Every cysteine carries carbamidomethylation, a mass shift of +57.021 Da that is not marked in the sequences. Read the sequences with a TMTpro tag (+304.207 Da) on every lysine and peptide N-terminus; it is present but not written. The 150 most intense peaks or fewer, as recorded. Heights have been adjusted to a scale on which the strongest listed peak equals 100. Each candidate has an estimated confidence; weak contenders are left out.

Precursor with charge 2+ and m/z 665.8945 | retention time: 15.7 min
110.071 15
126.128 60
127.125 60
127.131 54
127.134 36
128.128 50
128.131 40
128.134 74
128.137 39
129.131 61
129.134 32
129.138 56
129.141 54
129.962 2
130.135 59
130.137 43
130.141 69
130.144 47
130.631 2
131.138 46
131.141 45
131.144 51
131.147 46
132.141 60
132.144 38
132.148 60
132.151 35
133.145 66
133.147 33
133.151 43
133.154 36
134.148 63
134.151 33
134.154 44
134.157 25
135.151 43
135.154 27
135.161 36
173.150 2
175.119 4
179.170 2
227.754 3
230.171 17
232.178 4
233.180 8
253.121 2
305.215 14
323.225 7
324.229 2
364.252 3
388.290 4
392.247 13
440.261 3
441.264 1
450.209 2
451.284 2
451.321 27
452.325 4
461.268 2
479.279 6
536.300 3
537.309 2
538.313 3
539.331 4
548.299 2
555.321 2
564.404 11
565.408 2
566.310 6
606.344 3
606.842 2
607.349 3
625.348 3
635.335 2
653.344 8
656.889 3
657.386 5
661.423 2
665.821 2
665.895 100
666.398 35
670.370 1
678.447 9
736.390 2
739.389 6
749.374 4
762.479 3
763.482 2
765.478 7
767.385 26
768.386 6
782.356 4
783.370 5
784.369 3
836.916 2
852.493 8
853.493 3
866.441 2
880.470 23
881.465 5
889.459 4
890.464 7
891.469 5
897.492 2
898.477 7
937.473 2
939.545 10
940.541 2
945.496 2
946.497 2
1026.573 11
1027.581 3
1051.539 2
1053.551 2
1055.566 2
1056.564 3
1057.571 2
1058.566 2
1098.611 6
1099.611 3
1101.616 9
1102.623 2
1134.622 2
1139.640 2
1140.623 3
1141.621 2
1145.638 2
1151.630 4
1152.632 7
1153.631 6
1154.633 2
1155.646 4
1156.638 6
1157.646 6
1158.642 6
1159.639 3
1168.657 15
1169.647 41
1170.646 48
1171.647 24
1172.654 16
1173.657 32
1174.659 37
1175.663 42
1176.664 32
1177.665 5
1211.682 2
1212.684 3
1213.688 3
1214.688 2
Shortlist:
1. SSSSNLK | 99%
Mods: only the fixed ones | Monoisotopic mass: 1329.7749 Da | Precursor mass error: -0.4 ppm | Bonds covered: 6 of 6 | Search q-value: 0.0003 | Neutral mass: 1329.774 Da | Stretches of unproven order: none
Fragment ions: 126.128 is reporter ion; 127.125 is reporter ion; 127.131 is reporter ion; 127.134 is reporter ion; 128.128 is reporter ion; 128.131 is reporter ion; 128.134 is reporter ion; 128.137 is reporter ion; 129.131 is reporter ion; 129.134 is reporter ion; 129.138 is reporter ion; 129.141 is reporter ion; 130.135 is reporter ion; 130.137 is reporter ion; 130.141 is reporter ion; 130.144 is reporter ion; 131.138 is reporter ion; 131.141 is reporter ion; 131.144 is reporter ion; 131.147 is reporter ion; 132.141 is reporter ion; 132.144 is reporter ion; 132.148 is reporter ion; 132.151 is reporter ion; 133.145 is reporter ion; 133.147 is reporter ion; 133.151 is reporter ion; 133.154 is reporter ion; 134.148 is reporter ion; 134.151 is reporter ion; 134.154 is reporter ion; 134.157 is reporter ion; 135.151 is reporter ion; 135.154 is reporter ion; 135.161 is reporter ion; 305.215 is cleaved tag; 364.252 is a1; 392.247 is b1; 451.284 is a2; 451.321 is y1; 452.325 is y1 M+1; 461.268 is b2-H2O; 479.279 is b2; 538.313 is a3; 548.299 is b3-H2O; 564.404 is y2; 565.408 is y2 M+1; 566.310 is b3; 625.348 is a4; 635.335 is b4-H2O; 653.344 is b4; 656.889 is p-H2O^2; 657.386 is p-NH3^2; 661.423 is y3-NH3; 665.895 is p^2; 666.398 is p^2 M+1; 678.447 is y3; 739.389 is a5; 749.374 is b5-H2O; 765.478 is y4; 767.385 is b5; 768.386 is b5 M+1; 880.470 is b6; 939.545 is y6; 940.541 is y6 M+1

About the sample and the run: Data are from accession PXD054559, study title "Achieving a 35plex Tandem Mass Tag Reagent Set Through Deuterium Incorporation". The biological source of the sample is Homo sapiens. Conditions of this sample: material: cells. The peptides come from proteins digested with trypsin. Tandem mass spectra were obtained by HCD.